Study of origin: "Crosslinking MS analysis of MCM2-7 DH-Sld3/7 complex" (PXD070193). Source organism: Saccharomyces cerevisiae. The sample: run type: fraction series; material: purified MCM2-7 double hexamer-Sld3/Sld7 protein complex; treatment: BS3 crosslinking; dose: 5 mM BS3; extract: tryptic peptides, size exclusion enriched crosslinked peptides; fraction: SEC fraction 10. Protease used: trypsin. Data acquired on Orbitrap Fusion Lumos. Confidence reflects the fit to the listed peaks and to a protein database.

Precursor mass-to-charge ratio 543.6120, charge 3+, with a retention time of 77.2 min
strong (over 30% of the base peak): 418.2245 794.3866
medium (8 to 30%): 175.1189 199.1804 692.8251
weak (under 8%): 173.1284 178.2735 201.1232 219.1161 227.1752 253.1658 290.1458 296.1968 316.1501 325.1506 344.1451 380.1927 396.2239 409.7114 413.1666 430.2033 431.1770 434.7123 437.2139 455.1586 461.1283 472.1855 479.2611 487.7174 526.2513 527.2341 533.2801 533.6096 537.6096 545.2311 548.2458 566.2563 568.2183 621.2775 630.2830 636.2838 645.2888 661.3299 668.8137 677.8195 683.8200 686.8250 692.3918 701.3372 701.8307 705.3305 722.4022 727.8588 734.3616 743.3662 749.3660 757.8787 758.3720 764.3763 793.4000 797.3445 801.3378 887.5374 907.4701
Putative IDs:
1) IIISLDDLREFDR with an aluminium ion in place of three protons (+23.958 Da); the site is not settled | 90%
Source protein: DNA replication licensing factor MCM3 (MCM3, P24279) | Position in protein: 96-108 | Organism: Saccharomyces cerevisiae | Neutral mass: 1627.814 Da
Matched peaks: 418.2245 y6²⁺ | 794.3866 b7 | 199.1804 a2 | 175.1189 y1 | 692.8251 y11-H2O²⁺ | 701.8307 y11²⁺ | 227.1752 b2 | 566.2563 y4 | 727.8588 b12²⁺ | 201.1232 internal IS | 645.2888 y10²⁺ | 437.2139 y3 | 758.3720 y12²⁺ | 487.7174 y7²⁺ | 636.2838 y10-H2O²⁺ | 173.1284 internal IS-CO | 548.2458 y4-H2O | 409.7114 y6-NH3²⁺ | 749.3660 y12-H2O²⁺ | 705.3305 y5-NH3 | 545.2311 y8²⁺ | 316.1501 internal SLD | 907.4701 b8 | 537.6096 precursor-H2O³⁺ | 290.1458 y2